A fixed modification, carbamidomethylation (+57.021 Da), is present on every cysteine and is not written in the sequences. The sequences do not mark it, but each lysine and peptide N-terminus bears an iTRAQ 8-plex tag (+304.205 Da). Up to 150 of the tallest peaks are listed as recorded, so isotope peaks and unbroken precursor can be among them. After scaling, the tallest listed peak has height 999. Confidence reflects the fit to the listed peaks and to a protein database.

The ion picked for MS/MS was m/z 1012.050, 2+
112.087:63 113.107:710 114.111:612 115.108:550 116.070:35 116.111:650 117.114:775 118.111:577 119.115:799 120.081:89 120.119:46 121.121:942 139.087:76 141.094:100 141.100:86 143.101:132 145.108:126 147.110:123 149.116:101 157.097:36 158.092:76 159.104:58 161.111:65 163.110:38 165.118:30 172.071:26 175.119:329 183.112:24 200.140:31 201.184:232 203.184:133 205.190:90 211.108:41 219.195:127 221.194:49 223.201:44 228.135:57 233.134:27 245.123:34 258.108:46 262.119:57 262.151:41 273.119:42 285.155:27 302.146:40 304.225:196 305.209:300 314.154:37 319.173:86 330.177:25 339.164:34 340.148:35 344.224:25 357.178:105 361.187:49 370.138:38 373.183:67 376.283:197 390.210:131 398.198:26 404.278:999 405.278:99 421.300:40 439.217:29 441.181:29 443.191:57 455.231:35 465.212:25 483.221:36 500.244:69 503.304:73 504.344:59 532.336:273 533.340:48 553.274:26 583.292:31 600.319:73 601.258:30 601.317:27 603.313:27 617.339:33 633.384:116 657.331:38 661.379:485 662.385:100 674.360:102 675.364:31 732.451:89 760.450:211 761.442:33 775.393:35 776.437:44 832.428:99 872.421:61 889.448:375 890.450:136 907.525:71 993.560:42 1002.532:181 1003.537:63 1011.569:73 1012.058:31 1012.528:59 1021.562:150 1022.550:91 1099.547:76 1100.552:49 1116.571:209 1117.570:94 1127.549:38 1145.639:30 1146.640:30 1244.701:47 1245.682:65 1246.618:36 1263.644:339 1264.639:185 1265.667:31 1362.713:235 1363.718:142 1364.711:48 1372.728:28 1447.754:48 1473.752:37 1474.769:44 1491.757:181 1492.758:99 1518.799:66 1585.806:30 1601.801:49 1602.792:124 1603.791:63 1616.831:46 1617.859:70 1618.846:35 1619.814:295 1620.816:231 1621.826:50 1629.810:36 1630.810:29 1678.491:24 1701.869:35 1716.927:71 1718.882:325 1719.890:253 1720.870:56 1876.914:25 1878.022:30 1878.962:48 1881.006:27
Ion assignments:
- 175.119: y1 +R
- 262.151: y2 +S
- 319.173: y3 +G
- 390.210: y4 +A
- 617.339: y6 +NI
- 674.360: y7 +G
- 832.428: y9 +GT
- 889.448: y10 +G
- 1002.532: y11 +I
- 1116.571: y12 +N
- 1263.644: y13 +F
- 1362.713: y14 +V
- 1491.757: y15 +E
- 1619.814: y16 +Q
- 404.278: b1 +V
- 532.336: b2 +Q
- 661.379: b3 +E
- 760.450: b4 +V
- 907.525: b5 +F
- 1021.562: b6 +N
- 158.092: y1-NH3
- 245.123: y2-NH3
- 302.146: y3-NH3
- 373.183: y4-NH3
- 657.331: y7-NH3
- 872.421: y10-NH3
- 1099.547: y12-NH3
- 1246.618: y13-NH3
- 1473.752: y15-H2O
- 1601.801: y16-H2O
- 1602.792: y16-NH3
- 376.283: a1
- 504.344: a2
- 633.384: a3
- 732.451: a4
- 172.071: internal GN
- 200.140: internal NI-CO
- 228.135: internal NI
- 258.108: internal QE
- 262.119: internal FN
- 273.119: internal TGN
- 285.155: internal NIG
- 339.164: internal QEV-H2O
- 357.178: internal QEV
- 361.187: internal VFN
- 112.087: R-NH3 immonium
- 113.107: reporter
- 114.111: reporter
- 115.108: reporter
- 116.111: reporter
- 117.114: reporter
- 118.111: reporter
- 119.115: reporter
- 120.119: reporter
- 121.121: reporter
- 405.278: b1 iso1
- 533.340: b2 iso1
- 662.385: b3 iso1
- 675.364: y7 iso1
- 890.450: y10 iso1
- 1003.537: y11 iso1
- 1100.552: y12-NH3 iso1
- 1117.570: y12 iso1
- 1264.639: y13 iso1
- 1363.718: y14 iso1
- 1364.711: y14 iso2
- 1492.758: y15 iso1
- 1603.791: y16-NH3 iso1
- 1620.816: y16 iso1
- 1621.826: y16 iso2
First choice: VQEVFNIGGTGNIAGSR (near certain)
Modifications: only the fixed ones | Cleavages seen: 14 of 16 | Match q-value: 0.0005 | Measured neutral mass: 2022.085 Da | Residues the ladder does not order: G9-T10, N12-I13

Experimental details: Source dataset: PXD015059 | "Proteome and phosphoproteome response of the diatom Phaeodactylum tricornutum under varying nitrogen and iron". Source species: Phaeodactylum tricornutum. Conditions of this sample: material: cells. Digest: trypsin. Analysis was carried out on LTQ Orbitrap Velos.